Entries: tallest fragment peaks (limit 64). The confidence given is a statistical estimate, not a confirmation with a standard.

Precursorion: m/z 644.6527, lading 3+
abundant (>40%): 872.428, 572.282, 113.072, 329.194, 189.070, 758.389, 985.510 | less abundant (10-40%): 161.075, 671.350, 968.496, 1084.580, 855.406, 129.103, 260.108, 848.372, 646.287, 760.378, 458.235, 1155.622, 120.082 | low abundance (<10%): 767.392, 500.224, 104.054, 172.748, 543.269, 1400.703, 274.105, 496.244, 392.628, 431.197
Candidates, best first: {"GMASADIMAVLNSVNEPGR": "high"}
Mods: none | Formula: C79H134N24O28S2 | Precursor error: +6.3 ppm | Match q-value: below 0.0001 | Observed mass: 1930.936 Da
Identified fragments:
ion	m/z
y(3) +PGR	329.194
y(4) +E	458.235
y(5) +N	572.282
y(6) +V	671.350
y(7) +S	758.389
y(8) +N	872.428
y(9) +L	985.510
y(10) +V	1084.580
y(11) +A	1155.622
b(2) +GM	189.070
b(3) +A	260.108
b(7)	646.287
b(9) +MA	848.372
y(8)-NH3	855.406
y(9)-NH3	968.496
a(2)	161.075
internal SAD	274.105
internal ADIM	431.197
imm. M	104.054

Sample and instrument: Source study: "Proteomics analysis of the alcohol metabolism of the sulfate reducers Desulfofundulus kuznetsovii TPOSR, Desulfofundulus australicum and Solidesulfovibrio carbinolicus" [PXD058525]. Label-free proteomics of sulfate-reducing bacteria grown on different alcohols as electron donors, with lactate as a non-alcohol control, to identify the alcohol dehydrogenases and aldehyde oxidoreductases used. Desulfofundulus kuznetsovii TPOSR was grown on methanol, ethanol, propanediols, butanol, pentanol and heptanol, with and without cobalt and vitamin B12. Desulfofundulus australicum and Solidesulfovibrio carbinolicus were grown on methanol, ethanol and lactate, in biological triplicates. The proteins underwent trypsin digestion. Mass spectrometer Orbitrap Exploris 480, fragmentation HCD.